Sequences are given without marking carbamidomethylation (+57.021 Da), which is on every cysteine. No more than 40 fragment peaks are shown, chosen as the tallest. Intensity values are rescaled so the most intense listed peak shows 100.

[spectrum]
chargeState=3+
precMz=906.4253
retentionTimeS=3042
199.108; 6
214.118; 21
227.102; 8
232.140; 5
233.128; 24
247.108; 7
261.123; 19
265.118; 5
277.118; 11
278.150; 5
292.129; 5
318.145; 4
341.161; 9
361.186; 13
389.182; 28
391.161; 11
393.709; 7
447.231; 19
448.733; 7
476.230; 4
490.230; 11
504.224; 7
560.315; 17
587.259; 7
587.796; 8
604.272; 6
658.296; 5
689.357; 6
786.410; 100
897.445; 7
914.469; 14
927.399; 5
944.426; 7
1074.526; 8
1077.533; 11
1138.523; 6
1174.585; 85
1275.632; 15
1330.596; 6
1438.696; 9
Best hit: NVFENPGWYTAYTPYQPEISQGR (99%)
Calculated monoisotopic mass: 2716.2558 Da; Precursor mass error: -0.6 ppm; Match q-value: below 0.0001; From protein: Glycine dehydrogenase (decarboxylating) (gcvP, B6ES35); Protein's organism: Aliivibrio salmonicida; Neutral mass: 2716.254 Da
Marked peaks:
mz,ion
232.140,y2 +GR
447.231,y4 +SQ
560.315,y5 +I
689.357,y6 +E
786.410,y7 +P
393.709,y7++
914.469,y8 +Q
1077.533,y9 +Y
1174.585,y10 +P
587.796,y10++
1275.632,y11 +T
1438.696,y12 +Y
214.118,b2 +NV
361.186,b3 +F
490.230,b4 +E
604.272,b5 +N
944.426,b8 +PGW
897.445,y8-NH3
448.733,y8-H2O++
927.399,b8-NH3
199.108,int TP
227.102,int PE
233.128,int PY-CO
247.108,int YT-H2O
261.123,int PY
265.118,int YT
277.118,int FE
292.129,int YQ
341.161,int PGW
389.182,int PYQ
391.161,int FEN
504.224,int PGWY

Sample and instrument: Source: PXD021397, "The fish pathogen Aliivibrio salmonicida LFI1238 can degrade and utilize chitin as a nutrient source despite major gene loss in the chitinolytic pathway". Species of origin: Aliivibrio salmonicida LFI1238. Sample conditions: strain: LFI1238; medium: minimal medium with 1% beta-chitin as sole carbon source; time: mid-exponential phase. Digestion was done with trypsin. Setup: Q Exactive, HCD.